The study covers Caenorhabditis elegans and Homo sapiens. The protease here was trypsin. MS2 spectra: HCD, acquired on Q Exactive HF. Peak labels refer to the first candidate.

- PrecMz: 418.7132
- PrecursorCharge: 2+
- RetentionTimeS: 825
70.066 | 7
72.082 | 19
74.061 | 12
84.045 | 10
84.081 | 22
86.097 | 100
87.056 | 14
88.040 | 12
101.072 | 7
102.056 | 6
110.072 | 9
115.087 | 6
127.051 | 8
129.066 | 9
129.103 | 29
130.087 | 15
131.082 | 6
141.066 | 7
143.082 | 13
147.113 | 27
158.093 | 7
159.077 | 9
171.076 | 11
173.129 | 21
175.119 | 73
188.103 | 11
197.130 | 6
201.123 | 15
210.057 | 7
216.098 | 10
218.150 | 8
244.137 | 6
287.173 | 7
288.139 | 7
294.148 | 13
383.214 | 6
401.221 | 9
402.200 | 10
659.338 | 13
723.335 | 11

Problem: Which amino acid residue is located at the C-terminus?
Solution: It is lysine (K).

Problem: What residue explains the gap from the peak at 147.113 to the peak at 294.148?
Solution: The difference is 147.035, which corresponds to methionine (M) with oxidation, residue mass 147.035.

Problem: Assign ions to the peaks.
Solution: Imm-L/I = 86.097; y1-H2O = 129.103; y1 = 147.113; Imm-K-NH3 = 84.081; a2 = 173.129; Imm-V = 72.082; b2 = 201.123; y1-NH3 = 130.087; Imm-N = 87.056; y6-CH4SO = 659.338; y2 = 294.148; y6 = 723.335; Imm-E-H2O = 84.045; a3 = 287.173; Imm-E = 102.056

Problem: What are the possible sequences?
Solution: ISNVEM[Oxidation]K
Confidence: very high, 98%
Competing matches: none close

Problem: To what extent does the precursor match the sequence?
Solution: Computed m/z 418.7128, giving +1.1 ppm error.

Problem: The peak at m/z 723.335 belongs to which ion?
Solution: The peak at m/z 723.335 belongs to y6, i.e. the last 6 residues (SNVEMK), charge 1+.

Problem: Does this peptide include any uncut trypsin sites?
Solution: No missed sites.

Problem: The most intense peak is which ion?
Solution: Ion Imm-L/I is the peak at m/z 86.097: the immonium ion of leucine or isoleucine.